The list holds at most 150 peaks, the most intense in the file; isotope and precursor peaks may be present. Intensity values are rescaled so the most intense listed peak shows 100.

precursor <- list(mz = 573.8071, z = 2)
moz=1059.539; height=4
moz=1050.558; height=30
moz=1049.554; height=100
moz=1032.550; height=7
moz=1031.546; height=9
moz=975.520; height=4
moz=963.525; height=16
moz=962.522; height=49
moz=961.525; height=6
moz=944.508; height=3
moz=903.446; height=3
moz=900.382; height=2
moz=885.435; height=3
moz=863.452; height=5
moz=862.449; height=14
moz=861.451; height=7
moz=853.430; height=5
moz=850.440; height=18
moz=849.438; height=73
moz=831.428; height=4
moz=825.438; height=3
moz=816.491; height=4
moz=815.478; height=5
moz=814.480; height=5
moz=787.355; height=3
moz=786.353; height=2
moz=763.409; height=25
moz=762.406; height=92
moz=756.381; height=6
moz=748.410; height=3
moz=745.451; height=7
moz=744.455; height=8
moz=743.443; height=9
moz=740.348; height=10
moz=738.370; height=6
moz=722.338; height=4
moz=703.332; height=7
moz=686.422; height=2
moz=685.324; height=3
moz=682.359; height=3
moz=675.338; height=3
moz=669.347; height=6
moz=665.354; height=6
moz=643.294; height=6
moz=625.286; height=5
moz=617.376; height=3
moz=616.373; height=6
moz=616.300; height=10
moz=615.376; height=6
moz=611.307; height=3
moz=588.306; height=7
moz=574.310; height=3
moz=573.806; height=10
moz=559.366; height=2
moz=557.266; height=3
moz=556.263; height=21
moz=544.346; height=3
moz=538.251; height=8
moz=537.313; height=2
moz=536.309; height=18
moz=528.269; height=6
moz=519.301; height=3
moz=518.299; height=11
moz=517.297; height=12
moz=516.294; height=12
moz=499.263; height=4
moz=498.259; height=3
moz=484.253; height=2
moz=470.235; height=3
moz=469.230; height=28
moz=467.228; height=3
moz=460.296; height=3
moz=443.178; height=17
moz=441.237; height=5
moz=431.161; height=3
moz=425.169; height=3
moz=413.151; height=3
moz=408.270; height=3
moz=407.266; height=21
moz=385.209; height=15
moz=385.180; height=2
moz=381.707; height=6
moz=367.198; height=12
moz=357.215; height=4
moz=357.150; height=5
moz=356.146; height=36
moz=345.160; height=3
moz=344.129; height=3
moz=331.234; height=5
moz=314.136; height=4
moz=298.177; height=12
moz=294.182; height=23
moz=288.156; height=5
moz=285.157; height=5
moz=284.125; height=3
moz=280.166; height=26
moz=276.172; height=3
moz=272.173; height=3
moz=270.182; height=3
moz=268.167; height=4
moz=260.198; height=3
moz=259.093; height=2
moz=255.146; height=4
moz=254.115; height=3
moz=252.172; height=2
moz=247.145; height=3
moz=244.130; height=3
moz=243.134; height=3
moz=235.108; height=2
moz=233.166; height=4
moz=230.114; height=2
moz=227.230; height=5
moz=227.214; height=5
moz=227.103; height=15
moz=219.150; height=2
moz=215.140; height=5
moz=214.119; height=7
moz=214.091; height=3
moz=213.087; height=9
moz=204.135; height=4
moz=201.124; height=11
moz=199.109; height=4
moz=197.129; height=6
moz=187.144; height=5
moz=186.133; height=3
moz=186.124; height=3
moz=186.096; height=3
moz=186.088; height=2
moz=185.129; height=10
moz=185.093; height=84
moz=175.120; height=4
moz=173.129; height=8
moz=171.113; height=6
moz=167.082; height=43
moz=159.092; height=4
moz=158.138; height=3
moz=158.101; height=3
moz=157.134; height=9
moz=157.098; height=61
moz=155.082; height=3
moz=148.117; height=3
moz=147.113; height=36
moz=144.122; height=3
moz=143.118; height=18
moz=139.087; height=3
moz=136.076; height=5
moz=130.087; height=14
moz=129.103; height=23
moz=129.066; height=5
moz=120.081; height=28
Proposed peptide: PSLSPEELFK
Match confidence: very high, 99%
Modifications: none; Molecular formula: C53H83N11O17; Monoisotopic mass: 1145.5968 Da; Precursor error: +2.4 ppm; Matched intensity: 71%; Bonds covered: 9 of 9; Residues whose order the peaks leave open: none
Explained peaks: [(120.081, "imm F"), (129.103, "y1-H2O"), (130.087, "y1-NH3"), (147.113, "y1"), (148.117, "y1 M+1"), (157.098, "a2"), (158.101, "a2 M+1"), (167.082, "b2-H2O"), (173.129, "internal SL-CO"), (185.093, "b2"), (186.096, "b2 M+1"), (199.109, "internal PE-CO"), (201.124, "internal SL"), (215.140, "internal EL-CO"), (227.103, "internal PE"), (243.134, "internal EL"), (259.093, "internal EE"), (270.182, "a3"), (276.172, "y2-H2O"), (280.166, "b3-H2O"), (288.156, "internal SLS"), (294.182, "y2"), (298.177, "b3"), (314.136, "internal SPE"), (356.146, "internal PEE"), (357.150, "internal PEE M+1"), (357.215, "a4"), (367.198, "b4-H2O"), (381.707, "y6++"), (385.209, "b4"), (407.266, "y3"), (408.270, "y3 M+1"), (443.178, "internal SPEE"), (469.230, "internal PEEL"), (470.235, "internal PEEL M+1"), (518.299, "y4-H2O"), (519.301, "y4-H2O M+1"), (536.309, "y4"), (537.313, "y4 M+1"), (573.806, "parent++"), (574.310, "parent++ M+1"), (611.307, "b6"), (616.300, "internal PEELF"), (665.354, "y5"), (722.338, "b7-H2O"), (740.348, "b7"), (762.406, "y6"), (763.409, "y6 M+1"), (825.438, "a8"), (831.428, "y7-H2O"), (849.438, "y7"), (850.440, "y7 M+1"), (853.430, "b8"), (944.508, "y8-H2O"), (962.522, "y8"), (963.525, "y8 M+1"), (1031.546, "y9-H2O"), (1032.550, "y9-H2O M+1"), (1049.554, "y9"), (1050.558, "y9 M+1")]

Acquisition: Species: Danio rerio. Enzyme: trypsin. Method used for fragmentation: HCD.